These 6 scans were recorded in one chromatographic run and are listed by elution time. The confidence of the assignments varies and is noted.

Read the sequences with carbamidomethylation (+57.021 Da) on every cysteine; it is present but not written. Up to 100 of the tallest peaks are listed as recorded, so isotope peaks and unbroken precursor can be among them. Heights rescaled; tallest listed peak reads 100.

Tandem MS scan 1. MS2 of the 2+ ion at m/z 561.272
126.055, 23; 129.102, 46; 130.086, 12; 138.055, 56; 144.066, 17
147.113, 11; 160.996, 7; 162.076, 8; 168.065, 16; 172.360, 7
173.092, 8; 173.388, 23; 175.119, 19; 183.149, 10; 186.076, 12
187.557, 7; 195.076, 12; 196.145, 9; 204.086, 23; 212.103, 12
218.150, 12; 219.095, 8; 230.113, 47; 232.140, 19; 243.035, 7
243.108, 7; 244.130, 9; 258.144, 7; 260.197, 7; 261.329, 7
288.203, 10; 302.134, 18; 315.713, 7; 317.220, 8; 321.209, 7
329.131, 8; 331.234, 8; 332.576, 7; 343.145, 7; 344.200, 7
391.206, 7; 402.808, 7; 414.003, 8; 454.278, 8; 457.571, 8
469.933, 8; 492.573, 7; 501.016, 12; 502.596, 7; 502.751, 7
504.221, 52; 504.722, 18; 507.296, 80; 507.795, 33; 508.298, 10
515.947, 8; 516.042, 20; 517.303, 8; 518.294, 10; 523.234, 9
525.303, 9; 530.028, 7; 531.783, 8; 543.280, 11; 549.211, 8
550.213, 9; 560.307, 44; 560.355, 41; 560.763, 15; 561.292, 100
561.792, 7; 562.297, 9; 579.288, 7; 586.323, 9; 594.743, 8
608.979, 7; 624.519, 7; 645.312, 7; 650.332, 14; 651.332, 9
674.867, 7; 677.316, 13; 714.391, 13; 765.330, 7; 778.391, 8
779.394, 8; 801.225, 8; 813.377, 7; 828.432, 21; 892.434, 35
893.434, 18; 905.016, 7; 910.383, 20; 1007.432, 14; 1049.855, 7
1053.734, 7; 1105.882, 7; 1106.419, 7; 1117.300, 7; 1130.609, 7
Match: TQNGAAM(+15.99)SIGR - moderate, 80%
Labelled peaks: y1 = 175.119; b2-18 = 212.103; b2 = 230.113; y2 = 232.140; y5 = 579.288; y6 = 650.332; y6 M+1 = 651.332; y8-64 = 714.391; y8 = 778.391; y8 M+1 = 779.394; y9-64 = 828.432; y9 = 892.434; y9 M+1 = 893.434

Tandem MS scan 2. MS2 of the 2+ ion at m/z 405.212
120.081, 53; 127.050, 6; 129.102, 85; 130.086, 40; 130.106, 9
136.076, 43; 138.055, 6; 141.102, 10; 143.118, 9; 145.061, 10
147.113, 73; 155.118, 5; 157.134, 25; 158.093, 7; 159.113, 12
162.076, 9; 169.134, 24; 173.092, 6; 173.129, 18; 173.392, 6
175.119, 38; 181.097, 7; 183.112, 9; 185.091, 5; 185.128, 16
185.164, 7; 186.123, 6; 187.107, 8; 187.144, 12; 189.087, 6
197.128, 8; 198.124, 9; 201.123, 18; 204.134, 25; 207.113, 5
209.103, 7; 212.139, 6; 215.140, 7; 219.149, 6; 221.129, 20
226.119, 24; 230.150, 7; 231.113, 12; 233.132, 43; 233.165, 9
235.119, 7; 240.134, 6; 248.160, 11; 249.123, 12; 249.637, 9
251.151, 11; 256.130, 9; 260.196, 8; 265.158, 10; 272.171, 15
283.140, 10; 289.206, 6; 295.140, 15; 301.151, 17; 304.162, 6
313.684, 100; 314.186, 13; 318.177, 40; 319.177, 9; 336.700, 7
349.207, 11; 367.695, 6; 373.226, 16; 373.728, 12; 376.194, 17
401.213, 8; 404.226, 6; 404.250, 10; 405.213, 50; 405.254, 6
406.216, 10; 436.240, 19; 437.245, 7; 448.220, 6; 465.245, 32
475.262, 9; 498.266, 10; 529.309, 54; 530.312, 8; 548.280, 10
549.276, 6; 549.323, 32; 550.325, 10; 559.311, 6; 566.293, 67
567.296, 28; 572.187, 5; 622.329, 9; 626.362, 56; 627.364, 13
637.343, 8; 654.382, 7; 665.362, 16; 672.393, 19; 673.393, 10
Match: GSVTFNGK - high, 95%
Mods: none
Formula: C35H56N10O12
Intensity explained: 37%
Residues whose order the peaks leave open: G1-S2
Labelled peaks: Imm-F = 120.081; b2-18 = 127.050; y1-18 = 129.102; y1-17 = 130.086; y1-18 M+1 = 130.106; b2 = 145.061; y1 = 147.113; y2-18 = 186.123; y2-17 = 187.107; y2 = 204.134; b3-18 = 226.119; y3-17 = 301.151; y3 = 318.177; y3 M+1 = 319.177; y7-18(2+) = 367.695; parent(2+) = 405.213; y4-17 = 448.220; y4 = 465.245; y5-18 = 548.280; y5 = 566.293; y5 M+1 = 567.296; y6 = 665.362

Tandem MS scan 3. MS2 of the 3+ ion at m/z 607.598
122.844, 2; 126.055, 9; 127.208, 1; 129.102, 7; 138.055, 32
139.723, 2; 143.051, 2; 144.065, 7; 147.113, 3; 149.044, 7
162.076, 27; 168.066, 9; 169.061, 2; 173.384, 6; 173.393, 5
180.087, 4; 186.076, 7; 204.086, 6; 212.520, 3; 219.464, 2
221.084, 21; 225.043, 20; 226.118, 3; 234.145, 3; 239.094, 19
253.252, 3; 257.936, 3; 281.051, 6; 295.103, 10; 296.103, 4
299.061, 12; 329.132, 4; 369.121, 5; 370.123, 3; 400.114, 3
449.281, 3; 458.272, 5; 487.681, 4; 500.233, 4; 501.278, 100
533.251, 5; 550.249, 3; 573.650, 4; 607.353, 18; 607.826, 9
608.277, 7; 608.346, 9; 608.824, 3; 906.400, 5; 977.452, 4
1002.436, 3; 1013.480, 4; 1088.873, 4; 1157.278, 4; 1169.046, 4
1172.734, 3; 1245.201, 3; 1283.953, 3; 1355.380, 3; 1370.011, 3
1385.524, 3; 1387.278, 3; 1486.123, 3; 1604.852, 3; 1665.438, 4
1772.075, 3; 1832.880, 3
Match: unidentified

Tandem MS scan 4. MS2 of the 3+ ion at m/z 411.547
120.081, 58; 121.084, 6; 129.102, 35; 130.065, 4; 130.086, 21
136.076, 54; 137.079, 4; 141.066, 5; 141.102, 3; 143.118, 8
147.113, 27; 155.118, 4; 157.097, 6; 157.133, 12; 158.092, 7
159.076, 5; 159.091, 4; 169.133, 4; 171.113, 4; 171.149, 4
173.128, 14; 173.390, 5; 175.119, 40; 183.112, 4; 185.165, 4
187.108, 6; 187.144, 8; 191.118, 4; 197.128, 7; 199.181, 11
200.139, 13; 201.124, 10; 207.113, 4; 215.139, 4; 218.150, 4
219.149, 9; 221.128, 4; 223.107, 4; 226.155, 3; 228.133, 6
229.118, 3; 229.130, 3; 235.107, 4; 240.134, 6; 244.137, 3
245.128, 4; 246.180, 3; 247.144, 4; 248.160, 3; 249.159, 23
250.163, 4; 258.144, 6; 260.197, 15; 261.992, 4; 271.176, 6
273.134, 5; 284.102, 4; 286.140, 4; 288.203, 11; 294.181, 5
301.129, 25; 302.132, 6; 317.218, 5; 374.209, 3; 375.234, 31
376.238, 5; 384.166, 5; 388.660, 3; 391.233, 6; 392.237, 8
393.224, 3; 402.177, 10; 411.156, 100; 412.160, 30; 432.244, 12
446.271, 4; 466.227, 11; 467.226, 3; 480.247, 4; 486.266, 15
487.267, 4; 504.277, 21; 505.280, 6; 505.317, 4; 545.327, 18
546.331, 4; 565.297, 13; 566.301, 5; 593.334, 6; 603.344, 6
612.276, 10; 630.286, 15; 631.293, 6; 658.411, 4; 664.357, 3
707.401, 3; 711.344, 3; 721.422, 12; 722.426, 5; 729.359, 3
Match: YHTIDVESLR - very high, 98%
Mods: none
Formula: C54H85N15O18
Intensity explained: 30%
Residues whose order the peaks leave open: Y1-H2, I4-D5
Labelled peaks: Imm-Y = 136.076; Imm-Y M+1 = 137.079; y1-17 = 158.092; y1 = 175.119; y2-17 = 271.176; a2 = 273.134; y2 = 288.203; b2 = 301.129; b2 M+1 = 302.132; y3 = 375.234; y3 M+1 = 376.238; b3-18 = 384.166; b3 = 402.177; int(HTID) = 467.226; y4-18 = 486.266; y4-18 M+1 = 487.267; y4 = 504.277; y4 M+1 = 505.280; y5 = 603.344; b5-18 = 612.276; b5 = 630.286; b5 M+1 = 631.293; b6-18 = 711.344; b6 = 729.359

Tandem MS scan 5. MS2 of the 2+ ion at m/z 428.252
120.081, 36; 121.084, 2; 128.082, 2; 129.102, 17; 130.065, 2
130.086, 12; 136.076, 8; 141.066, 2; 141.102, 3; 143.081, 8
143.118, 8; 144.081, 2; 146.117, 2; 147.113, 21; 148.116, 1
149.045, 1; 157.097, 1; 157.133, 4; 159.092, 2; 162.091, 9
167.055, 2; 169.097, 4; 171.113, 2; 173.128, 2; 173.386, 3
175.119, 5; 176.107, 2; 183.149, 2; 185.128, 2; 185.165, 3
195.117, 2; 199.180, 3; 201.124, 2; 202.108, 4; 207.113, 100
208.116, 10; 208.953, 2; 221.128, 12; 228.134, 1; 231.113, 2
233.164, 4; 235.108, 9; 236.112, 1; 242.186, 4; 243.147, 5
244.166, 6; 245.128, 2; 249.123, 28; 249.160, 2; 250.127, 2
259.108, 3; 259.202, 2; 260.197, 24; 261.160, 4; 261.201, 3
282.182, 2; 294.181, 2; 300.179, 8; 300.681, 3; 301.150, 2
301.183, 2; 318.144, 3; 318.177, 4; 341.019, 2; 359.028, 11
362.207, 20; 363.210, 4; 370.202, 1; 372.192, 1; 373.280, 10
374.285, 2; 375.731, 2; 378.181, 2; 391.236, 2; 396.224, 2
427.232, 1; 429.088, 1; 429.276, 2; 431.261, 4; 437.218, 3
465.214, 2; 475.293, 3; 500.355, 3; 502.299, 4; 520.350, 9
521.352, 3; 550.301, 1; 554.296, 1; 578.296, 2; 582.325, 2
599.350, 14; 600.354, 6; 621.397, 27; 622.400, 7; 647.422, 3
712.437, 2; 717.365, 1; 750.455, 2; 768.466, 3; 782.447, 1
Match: SFTFILK - high, 95%
Mods: none
Formula: C43H66N8O10
Intensity explained: 66%
Residues whose order the peaks leave open: none
Labelled peaks: Imm-F = 120.081; Imm-F M+1 = 121.084; y1-18 = 129.102; y1-17 = 130.086; y1 = 147.113; y1 M+1 = 148.116; a2 = 207.113; a2 M+1 = 208.116; int(FT-28) = 221.128; int(FT-18) = 231.113; int(FI-28) = 233.164; b2 = 235.108; b2 M+1 = 236.112; y2-18 = 242.186; int(FT) = 249.123; int(FT) M+1 = 250.127; y2 = 260.197; int(FI) = 261.160; y2 M+1 = 261.201; b3-18 = 318.144; int(TFI) = 362.207; int(TFI) M+1 = 363.210; y3 = 373.280; y3 M+1 = 374.285; y6-18(2+) = 375.731; b4-18 = 465.214; int(TFIL) = 475.293; y4 = 520.350; y4 M+1 = 521.352; b5-18 = 578.296; y5 = 621.397; y5 M+1 = 622.400; y6-18 = 750.455; y6 = 768.466

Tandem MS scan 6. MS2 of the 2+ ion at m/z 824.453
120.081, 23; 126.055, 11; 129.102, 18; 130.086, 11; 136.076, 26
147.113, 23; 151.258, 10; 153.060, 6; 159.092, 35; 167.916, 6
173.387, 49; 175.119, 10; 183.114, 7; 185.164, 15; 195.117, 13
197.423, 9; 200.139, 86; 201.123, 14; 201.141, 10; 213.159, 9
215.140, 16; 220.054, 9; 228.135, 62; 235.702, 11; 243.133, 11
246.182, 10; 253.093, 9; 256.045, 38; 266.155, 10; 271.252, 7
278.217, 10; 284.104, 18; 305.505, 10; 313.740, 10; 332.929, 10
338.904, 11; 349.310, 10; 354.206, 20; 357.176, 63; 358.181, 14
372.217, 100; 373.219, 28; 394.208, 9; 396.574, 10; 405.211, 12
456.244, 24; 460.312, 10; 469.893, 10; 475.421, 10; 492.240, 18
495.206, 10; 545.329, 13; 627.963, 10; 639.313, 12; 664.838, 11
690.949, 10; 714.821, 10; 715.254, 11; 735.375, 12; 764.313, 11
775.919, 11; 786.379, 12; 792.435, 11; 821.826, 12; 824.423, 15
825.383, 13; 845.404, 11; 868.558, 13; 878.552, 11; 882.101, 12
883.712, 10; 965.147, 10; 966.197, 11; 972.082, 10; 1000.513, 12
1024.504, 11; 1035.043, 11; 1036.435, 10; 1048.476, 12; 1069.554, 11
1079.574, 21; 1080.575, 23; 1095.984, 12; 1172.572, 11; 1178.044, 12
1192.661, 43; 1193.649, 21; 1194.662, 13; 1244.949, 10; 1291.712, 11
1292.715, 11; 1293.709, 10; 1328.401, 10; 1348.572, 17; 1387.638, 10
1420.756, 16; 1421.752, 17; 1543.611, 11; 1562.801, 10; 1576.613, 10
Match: no reliable match

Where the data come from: Label-free metaproteomics of stool microbes from healthy volunteers and ulcerative colitis patients, run in parallel with 16S rRNA sequencing, to find proteins differing between the groups. A subset of samples was also enriched with a biotinylated fluorophosphonate probe to profile active serine hydrolases. Digest: trypsin. Spectra were acquired by HCD fragmentation; the instrument was Orbitrap Fusion.